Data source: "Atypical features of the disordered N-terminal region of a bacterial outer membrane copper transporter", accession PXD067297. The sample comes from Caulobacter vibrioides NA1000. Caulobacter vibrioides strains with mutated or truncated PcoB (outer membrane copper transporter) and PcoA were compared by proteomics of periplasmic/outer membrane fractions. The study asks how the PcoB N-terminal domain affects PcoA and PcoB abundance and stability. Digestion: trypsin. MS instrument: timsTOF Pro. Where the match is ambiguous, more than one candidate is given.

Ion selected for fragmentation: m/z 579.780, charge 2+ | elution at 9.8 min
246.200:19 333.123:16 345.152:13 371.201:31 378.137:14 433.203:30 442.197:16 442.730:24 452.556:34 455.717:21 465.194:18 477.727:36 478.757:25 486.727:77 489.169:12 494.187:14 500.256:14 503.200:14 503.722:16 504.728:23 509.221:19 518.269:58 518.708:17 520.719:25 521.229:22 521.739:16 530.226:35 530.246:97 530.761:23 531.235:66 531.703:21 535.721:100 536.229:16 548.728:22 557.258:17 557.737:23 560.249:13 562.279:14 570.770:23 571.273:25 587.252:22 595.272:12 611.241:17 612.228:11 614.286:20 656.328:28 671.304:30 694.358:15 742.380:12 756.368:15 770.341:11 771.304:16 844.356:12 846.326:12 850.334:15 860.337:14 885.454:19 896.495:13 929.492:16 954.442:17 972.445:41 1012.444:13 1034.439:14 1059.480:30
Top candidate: VSTDTHFSHK (firm, 99%)
PTMs: none; Calculated monoisotopic mass: 1157.5465 Da; Share of listed intensity explained: 33%; Cleavages seen: 6 of 9; Protein: Alkyl hydroperoxide reductase C (CCNA_03012, A0A0H3CDP2); Location: 71-80; Observed mass: 1157.545 Da; Cleavage: one end was not made by the enzyme; Stretches of unproven order: T3-D4, T5-H6, S8-H9
Fragment annotation: 371.201: y3; 477.727: y8-H2O++; 486.727: y8++; 500.256: y4-H2O; 509.221: int(HFSH); 518.269: y4; 530.246: y9++; 570.770: prec-H2O++; 571.273: prec-H2O++ 13C; 756.368: y6; 770.341: b7-H2O; 954.442: y8-H2O; 972.445: y8; 1012.444: b9; 1059.480: y9